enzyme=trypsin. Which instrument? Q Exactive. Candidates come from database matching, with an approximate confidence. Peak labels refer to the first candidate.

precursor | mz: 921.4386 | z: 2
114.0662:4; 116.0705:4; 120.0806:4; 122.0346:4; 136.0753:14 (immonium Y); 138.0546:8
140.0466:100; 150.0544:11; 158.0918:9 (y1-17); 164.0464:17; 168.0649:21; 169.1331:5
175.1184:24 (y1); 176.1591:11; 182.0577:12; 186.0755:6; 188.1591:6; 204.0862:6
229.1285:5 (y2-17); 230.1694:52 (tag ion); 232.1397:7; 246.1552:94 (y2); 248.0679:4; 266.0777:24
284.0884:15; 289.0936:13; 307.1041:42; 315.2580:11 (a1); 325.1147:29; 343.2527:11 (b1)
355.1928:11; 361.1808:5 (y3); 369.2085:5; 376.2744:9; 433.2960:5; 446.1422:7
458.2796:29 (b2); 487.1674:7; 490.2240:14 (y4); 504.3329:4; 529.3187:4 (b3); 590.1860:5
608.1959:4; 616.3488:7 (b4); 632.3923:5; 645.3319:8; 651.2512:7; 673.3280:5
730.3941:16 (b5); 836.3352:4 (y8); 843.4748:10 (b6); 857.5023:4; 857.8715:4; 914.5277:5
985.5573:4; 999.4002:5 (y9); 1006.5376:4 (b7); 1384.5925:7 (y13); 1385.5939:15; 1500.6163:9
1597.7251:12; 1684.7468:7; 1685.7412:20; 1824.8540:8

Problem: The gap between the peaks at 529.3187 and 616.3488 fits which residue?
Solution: Gap: 87.0301 | Match: serine (S) | Residue mass: 87.0320

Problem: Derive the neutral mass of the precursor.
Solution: By the relation M = (m/z − 1.00728) × 2, M is 1840.863 Da.

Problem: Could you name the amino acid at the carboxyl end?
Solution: Arginine [R].

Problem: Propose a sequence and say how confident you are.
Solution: [TMT6plex]-IDASNIYGSSDEDAR (confident, 99%)